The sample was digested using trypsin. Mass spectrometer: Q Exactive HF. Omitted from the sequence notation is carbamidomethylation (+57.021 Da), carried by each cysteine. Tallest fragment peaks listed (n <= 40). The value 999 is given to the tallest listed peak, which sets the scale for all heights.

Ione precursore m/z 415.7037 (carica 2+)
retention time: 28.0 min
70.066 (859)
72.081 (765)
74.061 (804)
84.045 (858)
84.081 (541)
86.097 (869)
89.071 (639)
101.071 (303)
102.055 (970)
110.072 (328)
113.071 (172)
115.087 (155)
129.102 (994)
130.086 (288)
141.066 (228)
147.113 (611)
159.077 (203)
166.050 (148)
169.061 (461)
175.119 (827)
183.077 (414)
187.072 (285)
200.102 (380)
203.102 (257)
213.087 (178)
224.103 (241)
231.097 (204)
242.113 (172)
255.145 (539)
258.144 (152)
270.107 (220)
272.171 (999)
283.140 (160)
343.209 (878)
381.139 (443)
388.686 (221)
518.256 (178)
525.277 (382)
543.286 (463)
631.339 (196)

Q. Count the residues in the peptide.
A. Length: 8 residues.

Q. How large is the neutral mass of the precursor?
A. With 1.00728 as the proton mass, (m/z − 1.00728) × 2 = 829.393 Da.

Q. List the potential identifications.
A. EGTEAAPR
Est. probability: 99%

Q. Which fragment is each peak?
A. Imm-P (70.066), Imm-T (74.061), Imm-E-H2O (84.045), a1+ (102.055), a2+ (159.077), b2-H2O+ (169.061), y1+ (175.119), b2+ (187.072), y2-NH3+ (255.145), b3-H2O+ (270.107), y2+ (272.171), y3+ (343.209), y5-H2O+ (525.277), y5+ (543.286)

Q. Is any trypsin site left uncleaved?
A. No missed cleavages.

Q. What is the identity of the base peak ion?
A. The signal at m/z 272.171 is annotated y2+: the last 2 residues (PR), charge 1+.

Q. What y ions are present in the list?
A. y1, y2, y3 and y5.

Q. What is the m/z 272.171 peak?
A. m/z 272.171 represents y2+, namely the last 2 residues (PR), charge 1+.